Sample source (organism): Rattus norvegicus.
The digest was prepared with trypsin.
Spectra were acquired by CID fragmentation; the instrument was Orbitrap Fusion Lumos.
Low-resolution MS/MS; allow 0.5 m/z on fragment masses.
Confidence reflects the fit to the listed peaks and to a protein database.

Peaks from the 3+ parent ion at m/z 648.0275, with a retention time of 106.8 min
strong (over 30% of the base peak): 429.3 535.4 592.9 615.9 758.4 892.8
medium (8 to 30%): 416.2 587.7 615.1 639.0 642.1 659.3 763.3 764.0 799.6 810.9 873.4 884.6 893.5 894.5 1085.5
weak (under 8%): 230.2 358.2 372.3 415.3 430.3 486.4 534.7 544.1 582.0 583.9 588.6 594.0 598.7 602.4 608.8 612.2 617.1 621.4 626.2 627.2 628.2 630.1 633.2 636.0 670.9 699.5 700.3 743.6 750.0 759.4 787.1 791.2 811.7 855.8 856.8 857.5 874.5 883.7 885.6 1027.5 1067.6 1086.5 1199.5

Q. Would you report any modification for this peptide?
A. The answer is yes: a TMT 6/10/11-plex tag on the N-terminus and a TMT 6/10/11-plex tag on K2.

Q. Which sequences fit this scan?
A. [TMT6plex]-GK[TMT6plex]VNPDDVGGEALGR
Certainty: very high, 99%
Lower-ranked matches: none close

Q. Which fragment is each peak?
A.
ion	m/z
b(3)^2+	372.3
y(4)	416.2
b(4)^2+	429.3
b(6)^2+	535.4
b(7)^2+	592.9
y(6)	602.4
y(7)	659.3
b(9)^2+	670.9
b(10)^2+	699.5
y(8)	758.4
y(8) M+1	759.4
b(11)^2+	764.0
b(12)^2+	799.6
b(4)	857.5
y(9)	873.4
y(9) M+1	874.5
b(14)^2+	884.6
y(11)	1085.5
y(11) M+1	1086.5
y(12)	1199.5

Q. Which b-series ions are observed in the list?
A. b3, b4, b6, b7, b9, b10, b11, b12 and b14.

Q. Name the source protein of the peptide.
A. Hemoglobin subunit beta-1 (Hbb, P02091), residues 17 to 31 (other genes whose proteins hold it: 1).

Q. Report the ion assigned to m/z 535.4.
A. mz=535.4; ion=b(6)^2+; description=the first 6 residues (GKVNPD), charge 2+

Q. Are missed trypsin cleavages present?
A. Count: 1. Location: after K2.